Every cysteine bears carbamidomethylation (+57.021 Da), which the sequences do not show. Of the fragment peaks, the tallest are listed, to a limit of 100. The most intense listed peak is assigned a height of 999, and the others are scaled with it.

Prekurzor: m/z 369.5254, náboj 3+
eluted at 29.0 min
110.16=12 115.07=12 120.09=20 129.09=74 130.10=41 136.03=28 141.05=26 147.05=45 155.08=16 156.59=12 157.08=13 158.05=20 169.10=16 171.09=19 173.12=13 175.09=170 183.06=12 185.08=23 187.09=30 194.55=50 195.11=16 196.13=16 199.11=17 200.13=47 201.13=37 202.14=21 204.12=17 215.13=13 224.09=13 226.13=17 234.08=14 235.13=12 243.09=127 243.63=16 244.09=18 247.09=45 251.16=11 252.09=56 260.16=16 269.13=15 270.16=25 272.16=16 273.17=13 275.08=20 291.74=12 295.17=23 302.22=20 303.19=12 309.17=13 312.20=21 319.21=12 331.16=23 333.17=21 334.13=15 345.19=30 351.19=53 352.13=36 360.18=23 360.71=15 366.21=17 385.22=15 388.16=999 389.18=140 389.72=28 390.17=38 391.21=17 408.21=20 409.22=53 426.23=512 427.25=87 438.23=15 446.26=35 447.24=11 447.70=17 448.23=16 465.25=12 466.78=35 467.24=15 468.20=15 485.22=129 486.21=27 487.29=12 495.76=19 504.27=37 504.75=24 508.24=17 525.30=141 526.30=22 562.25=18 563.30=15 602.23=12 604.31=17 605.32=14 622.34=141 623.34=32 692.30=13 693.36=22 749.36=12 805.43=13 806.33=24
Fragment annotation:
y1: 175.09
b3^2: 194.55
b1: 200.13
b4^2: 243.09
y2-NH3: 295.17
y2: 312.20
b2: 331.16
b3: 388.16
b3 M+1: 389.18
y4-NH3: 409.22
y4: 426.23
y4 M+1: 427.25
b9^2: 466.78
b4: 485.22
b4 M+1: 486.21
y5: 525.30
y5 M+1: 526.30
y6: 622.34
y6 M+1: 623.34
Ranking:
1. [Carbamyl]-RMGPPVGGHR | 90%
Modified residues: carbamylation on the N-terminus | Chemical formula: C45H75N19O12S | Error: -1.8 ppm | Matched intensity: 62% | Bond coverage: 8 of 9 | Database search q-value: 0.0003 | Protein: Heterogeneous nuclear ribonucleoprotein L (HNRNPL, P14866) | Residues: 344-353 | Organism: Homo sapiens | Order taken from the database: none

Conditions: The material is from Homo sapiens. enzyme=trypsin. How were the spectra acquired? On Orbitrap Fusion Lumos, using HCD. Fragment m/z values are accurate only to about 0.5.